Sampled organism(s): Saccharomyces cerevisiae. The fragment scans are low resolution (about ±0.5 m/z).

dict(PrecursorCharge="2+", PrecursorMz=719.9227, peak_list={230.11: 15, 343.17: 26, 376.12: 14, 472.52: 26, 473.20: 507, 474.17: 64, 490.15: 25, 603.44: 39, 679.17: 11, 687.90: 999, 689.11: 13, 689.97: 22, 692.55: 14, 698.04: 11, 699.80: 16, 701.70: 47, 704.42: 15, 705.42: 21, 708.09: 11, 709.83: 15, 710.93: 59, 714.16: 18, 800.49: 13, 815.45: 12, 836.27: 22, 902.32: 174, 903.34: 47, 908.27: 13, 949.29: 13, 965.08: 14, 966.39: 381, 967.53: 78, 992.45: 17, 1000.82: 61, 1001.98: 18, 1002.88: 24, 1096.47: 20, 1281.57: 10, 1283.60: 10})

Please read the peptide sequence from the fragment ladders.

The precursor m/z of 719.9227 at charge 2+ translates to a neutral mass of 1437.831 Da.

y series, read from the C-terminus, starting from water plus a proton (19.018):
y1 376.12: +357.10 = K(+229.16)
y2 473.20: +97.08 = P
y(n) 836.27: +363.07 = an unread stretch
Subtract the last y ion from the whole peptide (MH+): 602.57 = an unread stretch

Beginning at a proton (1.007), read the b ions from the N-terminus:
b1 343.17: +342.16 = L/I with the terminal +229.16
b2 490.15: +146.98 = F
b3 603.44: +113.29 = L/I
b(n) 966.39: +362.95 = an unread stretch
Gap from the last b ion to MH+ - H2O: 454.44 = perhaps K(+229.16) + P (order unknown)

Putting the steps together: [+229.1629]-LFL[362.95 Da]PK[+229.1629]. This is not a full sequence. Mass does not tell L from I, so L stands for either.

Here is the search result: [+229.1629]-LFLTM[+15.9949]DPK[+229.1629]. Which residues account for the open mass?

The gap of 362.95 is TM[+15.9949]D, calculated 363.110.
The peptide's calculated mass is 1437.831 Da.

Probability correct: 99%
Fragment assignments:
| m/z | ion |
|---|---|
| 376.12 | y1 |
| 473.20 | y2 |
| 836.27 | y5 |
| 343.17 | b1 |
| 490.15 | b2 |
| 603.44 | b3 |
| 966.39 | b6 |
| 710.93 | precursor-H2O²⁺ |
| 474.17 | y2+i |
| 967.53 | b6+i |